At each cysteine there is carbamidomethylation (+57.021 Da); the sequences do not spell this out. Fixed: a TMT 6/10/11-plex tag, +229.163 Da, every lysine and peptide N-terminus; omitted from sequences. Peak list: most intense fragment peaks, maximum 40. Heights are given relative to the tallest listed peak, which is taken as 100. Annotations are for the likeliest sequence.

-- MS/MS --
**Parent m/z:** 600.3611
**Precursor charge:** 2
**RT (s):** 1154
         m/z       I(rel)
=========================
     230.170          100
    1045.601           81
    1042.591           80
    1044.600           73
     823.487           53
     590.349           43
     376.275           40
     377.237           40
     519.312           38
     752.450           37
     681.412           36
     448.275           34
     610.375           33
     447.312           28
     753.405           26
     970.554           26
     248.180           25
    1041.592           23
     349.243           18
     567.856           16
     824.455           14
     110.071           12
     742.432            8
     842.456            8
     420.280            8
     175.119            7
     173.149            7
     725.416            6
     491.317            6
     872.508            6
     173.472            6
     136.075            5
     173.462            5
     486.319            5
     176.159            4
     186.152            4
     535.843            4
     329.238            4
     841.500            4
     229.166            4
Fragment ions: immonium Y at 136.08, whole tag at 230.17, a1 at 349.24, y1 at 376.28, b1 at 377.24, a2 at 420.28, y2 at 447.31, b2 at 448.28, a3 at 491.32, b3 at 519.31, b4 at 590.35, y3 at 610.38, y4 at 681.41, a5 at 725.42, y5 at 752.45, b5 at 753.41, y6 at 823.49, b6 at 824.46
Top hit: FAAAYAK, probability 99%
Molecular formula: C52[13C]8H92N10[15N]2O13
Calculated monoisotopic mass: 1198.7116 Da
Mass error: -3.3 ppm
Share of listed intensity explained: 58%
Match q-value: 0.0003
Source protein: DUF1014-domain-containing protein (CTHT_0033130, G0S5J0)
Location: 148-154
Organism: Chaetomium thermophilum
Observed mass: 1198.708 Da
Residues whose order the peaks leave open: none

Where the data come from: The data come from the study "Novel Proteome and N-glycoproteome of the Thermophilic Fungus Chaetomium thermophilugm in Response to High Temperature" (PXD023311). Species: Thermochaetoides thermophila. Sample conditions: strain: CGMCC 3.17990; material: mycelium; medium: CCM medium; time: 3 days growth; temperature: 30, 50 and 55 °C mixed in one TMT set; fraction: 6. The digesting enzyme was trypsin. The peptide ions were fragmented by HCD; the mass spectrometer was Q Exactive Plus.